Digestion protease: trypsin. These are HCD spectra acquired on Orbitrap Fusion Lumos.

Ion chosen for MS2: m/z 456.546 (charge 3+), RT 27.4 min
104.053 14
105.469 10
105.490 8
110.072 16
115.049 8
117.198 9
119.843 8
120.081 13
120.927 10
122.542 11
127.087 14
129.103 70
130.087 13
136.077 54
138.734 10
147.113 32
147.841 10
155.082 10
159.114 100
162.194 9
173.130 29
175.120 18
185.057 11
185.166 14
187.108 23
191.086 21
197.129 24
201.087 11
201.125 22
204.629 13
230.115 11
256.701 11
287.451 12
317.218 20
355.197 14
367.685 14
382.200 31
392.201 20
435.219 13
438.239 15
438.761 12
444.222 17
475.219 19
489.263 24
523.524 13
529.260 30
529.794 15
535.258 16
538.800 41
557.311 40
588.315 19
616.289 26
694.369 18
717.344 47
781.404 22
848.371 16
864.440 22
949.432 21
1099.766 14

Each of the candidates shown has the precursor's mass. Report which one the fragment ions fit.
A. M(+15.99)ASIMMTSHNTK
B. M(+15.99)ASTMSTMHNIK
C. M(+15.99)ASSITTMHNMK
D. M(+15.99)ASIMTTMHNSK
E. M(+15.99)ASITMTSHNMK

Choice E, M(+15.99)ASITMTSHNMK. The b and y ions that match come to 3 for A, 1 for B, 3 for C, 5 for D and 8 for E.

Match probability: 0.99
Peak assignments:
m/z 147.113: y1 +K
m/z 392.201: y3 +NM
m/z 529.260: y4 +H
m/z 616.289: y5 +S
m/z 717.344: y6 +T
m/z 848.371: y7 +M
m/z 949.432: y8 +T
m/z 475.219: y8++
m/z 129.103: y1-H2O
m/z 130.087: y1-NH3
m/z 155.082: b2-CH4SO
m/z 355.197: b4-CH4SO
m/z 191.086: a2
m/z 104.053: imm M
m/z 110.072: imm H